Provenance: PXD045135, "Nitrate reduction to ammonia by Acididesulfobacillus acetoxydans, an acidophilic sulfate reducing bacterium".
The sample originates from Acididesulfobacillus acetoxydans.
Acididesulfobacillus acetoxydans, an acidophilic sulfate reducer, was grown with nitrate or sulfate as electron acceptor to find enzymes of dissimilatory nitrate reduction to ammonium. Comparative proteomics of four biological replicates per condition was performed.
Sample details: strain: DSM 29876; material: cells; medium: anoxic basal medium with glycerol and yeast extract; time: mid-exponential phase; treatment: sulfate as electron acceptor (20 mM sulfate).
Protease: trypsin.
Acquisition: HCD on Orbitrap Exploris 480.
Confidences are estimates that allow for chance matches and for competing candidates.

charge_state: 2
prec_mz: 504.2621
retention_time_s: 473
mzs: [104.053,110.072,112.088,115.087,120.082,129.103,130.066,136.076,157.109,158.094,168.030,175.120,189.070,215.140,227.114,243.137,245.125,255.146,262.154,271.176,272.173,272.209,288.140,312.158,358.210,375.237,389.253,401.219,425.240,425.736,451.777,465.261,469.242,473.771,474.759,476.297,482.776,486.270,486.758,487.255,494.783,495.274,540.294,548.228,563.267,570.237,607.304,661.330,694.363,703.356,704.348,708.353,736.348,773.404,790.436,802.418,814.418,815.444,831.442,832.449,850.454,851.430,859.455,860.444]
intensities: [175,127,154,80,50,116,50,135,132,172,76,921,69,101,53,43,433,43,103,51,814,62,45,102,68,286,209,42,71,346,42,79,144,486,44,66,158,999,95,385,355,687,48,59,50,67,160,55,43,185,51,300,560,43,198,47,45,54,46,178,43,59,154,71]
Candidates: {"MGVYREPR": 0.99}
Molecular formula: C43H70N14O12S | Calculated monoisotopic mass: 1006.5018 Da | Precursor error: +7.7 ppm | Species: Acididesulfobacillus acetoxydans | Observed mass: 1006.510 Da
Peak annotations: Imm-M (104.053); Imm-R-17 (112.088); Imm-Y (136.076); y1-18 (157.109); y1-17 (158.094); y1 (175.120); b2 (189.070); y2-17 (255.146); y2 (272.173); b3 (288.140); y3 (401.219); y4-17 (540.294); b5 (607.304); y5-17 (703.356); a6 (708.353); b6 (736.348); y6-17 (802.418); y7-17 (859.455)